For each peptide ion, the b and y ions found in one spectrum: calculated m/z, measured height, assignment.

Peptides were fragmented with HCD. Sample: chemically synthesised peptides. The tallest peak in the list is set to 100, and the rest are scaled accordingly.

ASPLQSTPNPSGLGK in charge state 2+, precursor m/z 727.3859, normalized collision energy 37
<pre>
  558.32|100 <y6>
  769.42|95 <y8>
  957.50|43 <y10>
  204.13|21 <y2>
  374.24|20 <y4>
  870.47|20 <y9>
  1085.56|16 <y11>
  672.37|10 <y7>
  256.13|9 <b3>
  317.22|8 <y3>
  1198.64|8 <y12>
  147.11|5 <y1>
  385.21|5 <y8++>
  461.27|5 <y5>
  159.08|4 <b2>
  369.21|4 <b4>
  648.35|4 <y13++>
  479.25|2 <y10++>
</pre>

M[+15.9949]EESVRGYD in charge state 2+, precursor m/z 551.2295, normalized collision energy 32
<pre>
  825.37|100 <y7>
  696.33|80 <y6>
  510.23|40 <y4>
  954.42|35 <y8>
  277.09|26 <b2>
  609.30|19 <y5>
  406.13|15 <b3>
  134.04|11 <y1>
  748.33|5 <b6>
  805.35|5 <b7>
  297.11|4 <y2>
  403.18|3 <b7++>
  968.41|3 <b8>
</pre>

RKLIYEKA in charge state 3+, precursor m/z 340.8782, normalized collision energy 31
<pre>
  218.15|100 <y2>
  285.20|93 <b2>
  398.29|67 <b3>
  510.26|38 <y4>
  199.65|26 <b3++>
  347.19|24 <y3>
  511.37|18 <b4>
  803.48|14 <b6>
  674.43|11 <b5>
  143.11|5 <b2++>
  255.63|4 <y4++>
</pre>

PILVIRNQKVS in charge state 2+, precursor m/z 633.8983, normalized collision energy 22
<pre>
  581.38|100 <b10++>
  531.84|49 <b9++>
  528.83|12 <y9++>
  211.14|11 <b2>
  324.23|10 <b3>
  1056.65|8 <y9>
  844.50|7 <y7>
  423.30|6 <b4>
  943.57|5 <y8>
  333.21|3 <y3>
  536.38|3 <b5>
  585.37|3 <y10++>
  934.58|3 <b8>
  692.48|2 <b6>
  731.42|2 <y6>
  205.12|1 <y2>
  575.31|1 <y5>
  1062.68|1 <b9>
</pre>

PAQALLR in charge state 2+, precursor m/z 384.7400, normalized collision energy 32
<pre>
  671.42|100 <y6>
  600.38|71 <y5>
  175.12|38 <y1>
  472.32|38 <y4>
  169.10|25 <b2>
  401.29|11 <y3>
  288.20|9 <y2>
  297.16|9 <b3>
  368.19|4 <b4>
</pre>

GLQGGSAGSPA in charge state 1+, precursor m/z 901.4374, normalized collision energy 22
<pre>
  715.34|100 <b9>
  571.28|15 <b7>
  628.30|11 <b8>
  603.27|8 <y8>
  731.33|8 <y9>
  500.25|7 <b6>
  489.23|5 <y6>
  187.11|4 <y2>
  812.39|4 <b10>
  402.20|2 <y5>
  546.25|2 <y7>
</pre>

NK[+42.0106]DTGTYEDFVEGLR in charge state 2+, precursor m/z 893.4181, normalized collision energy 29
<pre>
  285.16|100 <b2>
  1501.68|62 <y13>
  1285.61|51 <y11>
  1127.54|44 <y9>
  1386.65|40 <y12>
  964.47|37 <y8>
  720.40|36 <y6>
  345.22|35 <y3>
  400.18|33 <b3>
  835.43|30 <y7>
  474.27|28 <y4>
  1228.58|22 <y10>
  175.12|17 <y1>
  573.34|14 <y5>
  501.23|11 <b4>
  659.30|6 <b6>
  288.20|3 <y2>
  558.25|3 <b5>
  822.36|1 <b7>
  1066.43|1 <b9>
</pre>

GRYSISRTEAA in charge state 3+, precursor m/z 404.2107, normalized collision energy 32
<pre>
  525.77|100 <b9++>
  547.28|36 <y5>
  634.32|22 <y6>
  464.23|17 <b4>
  561.29|15 <b10++>
  410.72|8 <b7++>
  461.25|6 <b8++>
  161.09|5 <y2>
  214.13|5 <b2>
  577.31|3 <b5>
  377.19|2 <b3>
  664.34|1 <b6>
  747.40|1 <y7>
  1050.53|1 <b9>
</pre>

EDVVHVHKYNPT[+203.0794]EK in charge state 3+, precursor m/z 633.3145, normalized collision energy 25
<pre>
  679.34|100 <b6>
  728.36|79 <y10++>
  344.15|62 <b3>
  245.08|59 <b2>
  580.27|56 <b5>
  777.90|55 <y11++>
  472.75|49 <b8++>
  611.30|44 <b10++>
  827.43|41 <y12++>
  816.40|39 <b7>
  677.34|37 <y4>
  659.83|34 <b11++>
  610.30|30 <y8++>
  954.44|28 <y6>
  554.28|18 <b9++>
  443.21|17 <b4>
  1221.60|17 <b10>
  541.77|15 <y7++>
  791.38|12 <y5>
  944.49|12 <b8>
  884.95|11 <y13++>
  147.11|10 <y1>
</pre>

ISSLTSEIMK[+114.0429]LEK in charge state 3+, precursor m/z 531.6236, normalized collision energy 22
<pre>
  740.39|100 <y12++>
  696.87|72 <y11++>
  201.12|27 <b2>
  762.42|21 <y5>
  596.82|15 <y9++>
  631.38|12 <y4>
  718.36|9 <b7>
  653.36|8 <y10++>
  147.11|7 <y1>
  438.25|7 <y6++>
  875.50|7 <y6>
  389.24|6 <y3>
  276.16|5 <y2>
  381.71|5 <y5++>
  546.29|4 <y8++>
  831.45|4 <b8>
  1091.58|4 <y8>
  1004.54|3 <y7>
  1192.62|3 <y9>
  723.88|2 <b12++>
  288.16|1 <b3>
  316.19|1 <y4++>
  401.24|1 <b4>
  502.78|1 <y7++>
  602.82|1 <b10++>
  659.36|1 <b11++>
  1204.62|1 <b10>
</pre>

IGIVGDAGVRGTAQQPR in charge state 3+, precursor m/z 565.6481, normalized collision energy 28
<pre>
  656.84|100 <y13++>
  706.37|99 <y14++>
  791.43|74 <y16++>
  570.82|22 <y11++>
  762.92|19 <y15++>
  284.20|15 <b3>
  628.33|9 <y12++>
  171.11|6 <b2>
  535.30|3 <y10++>
  383.27|2 <b4>
</pre>

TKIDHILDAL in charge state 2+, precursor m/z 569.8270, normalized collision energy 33
<pre>
  468.76|100 <b8++>
  595.32|81 <b5>
  708.40|77 <b6>
  132.10|64 <y1>
  936.51|50 <b8>
  203.14|48 <y2>
  230.15|44 <b2>
  1007.55|44 <b9>
  821.49|35 <b7>
  909.50|33 <y8>
  504.28|32 <b9++>
  354.71|19 <b6++>
  411.25|17 <b7++>
  343.23|16 <b3>
  681.39|14 <y6>
  458.26|11 <b4>
  318.17|10 <y3>
  796.42|10 <y7>
  298.16|9 <b5++>
  431.25|6 <y4>
  519.30|4 <y9++>
</pre>